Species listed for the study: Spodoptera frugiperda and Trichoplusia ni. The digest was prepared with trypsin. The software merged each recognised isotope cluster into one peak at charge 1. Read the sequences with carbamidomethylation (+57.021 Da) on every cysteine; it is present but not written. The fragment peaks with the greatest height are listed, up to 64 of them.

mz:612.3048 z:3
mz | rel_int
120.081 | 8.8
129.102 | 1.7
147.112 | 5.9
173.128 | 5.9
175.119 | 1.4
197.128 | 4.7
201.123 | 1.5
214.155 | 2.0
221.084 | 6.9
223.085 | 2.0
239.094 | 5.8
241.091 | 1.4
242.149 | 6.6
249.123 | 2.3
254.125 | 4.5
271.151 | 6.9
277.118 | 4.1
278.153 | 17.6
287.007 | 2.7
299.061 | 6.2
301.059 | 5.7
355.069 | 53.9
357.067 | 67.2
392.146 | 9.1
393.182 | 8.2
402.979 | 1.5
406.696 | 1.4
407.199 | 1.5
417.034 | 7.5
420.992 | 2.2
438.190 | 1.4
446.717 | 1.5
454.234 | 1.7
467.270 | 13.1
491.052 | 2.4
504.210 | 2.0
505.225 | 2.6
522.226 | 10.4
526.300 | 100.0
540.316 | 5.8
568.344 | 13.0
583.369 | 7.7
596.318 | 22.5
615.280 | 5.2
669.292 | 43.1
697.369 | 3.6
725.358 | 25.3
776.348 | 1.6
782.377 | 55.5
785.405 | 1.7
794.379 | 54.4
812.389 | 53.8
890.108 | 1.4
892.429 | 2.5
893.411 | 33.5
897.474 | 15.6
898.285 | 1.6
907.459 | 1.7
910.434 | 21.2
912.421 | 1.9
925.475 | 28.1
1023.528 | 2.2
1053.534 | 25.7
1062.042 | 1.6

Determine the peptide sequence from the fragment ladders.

The neutral mass is 1833.893 Da for the 3+ precursor at m/z 612.3048.

y series, C-terminal end first, starting from the mass of water plus a proton (19.018):
y1 147.112: +128.094 = K
y2 278.153: +131.041 = M
y3 393.182: +115.029 = D
y4 522.226: +129.044 = E
y5 669.292: +147.066 = F
y6 782.377: +113.085 = L/I
y7 910.434: +128.057 = Q
y8 1023.528: +113.094 = L/I
Spacing between the final y ion and MH+: 811.37 = an unresolved gap

b series, reading in from the N-terminus, initial value a proton (1.007):
b2 271.151: +270.144 = a gap, perhaps N + R
b4 467.270: +196.119 = a gap, perhaps P + V
b5 596.318: +129.048 = E
b6 725.358: +129.040 = E
b7 812.389: +87.031 = S
b8 925.475: +113.086 = L/I
b9 1053.534: +128.059 = Q

These singly charged ions give only part of the sequence: [gap 270.144][gap 196.119]EESLQLFEDMK. L stands for leucine or isoleucine, which have the same mass.

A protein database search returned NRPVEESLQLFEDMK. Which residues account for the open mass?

NR weighs 270.144, for the gap of 270.144.
PV weighs 196.121, for the gap of 196.119.
Total: 1833.893 Da calculated, 1833.893 Da from the precursor.

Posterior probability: 99%
Annotation:
- 120.081: imm F
- 129.102: y(1)-H2O
- 147.112: y(1)
- 173.128: int SL-CO
- 197.128: int PV
- 201.123: int SL
- 214.155: int LQ-CO
- 242.149: int LQ
- 249.123: int FE-CO
- 254.125: b(2)-NH3
- 271.151: b(2)
- 277.118: int FE
- 278.153: y(2)
- 392.146: int FED
- 393.182: y(3)
- 406.696: b(7)^2+
- 446.717: y(7)-H2O^2+
- 454.234: b(8)-H2O^2+
- 467.270: b(4)
- 504.210: y(4)-H2O
- 522.226: y(4)
- 596.318: b(5)
- 669.292: y(5)
- 725.358: b(6)
- 782.377: y(6)
- 794.379: b(7)-H2O
- 812.389: b(7)
- 892.429: y(7)-H2O
- 893.411: y(7)-NH3
- 897.474: a(8)
- 907.459: b(8)-H2O
- 910.434: y(7)
- 925.475: b(8)
- 1023.528: y(8)
- 1053.534: b(9)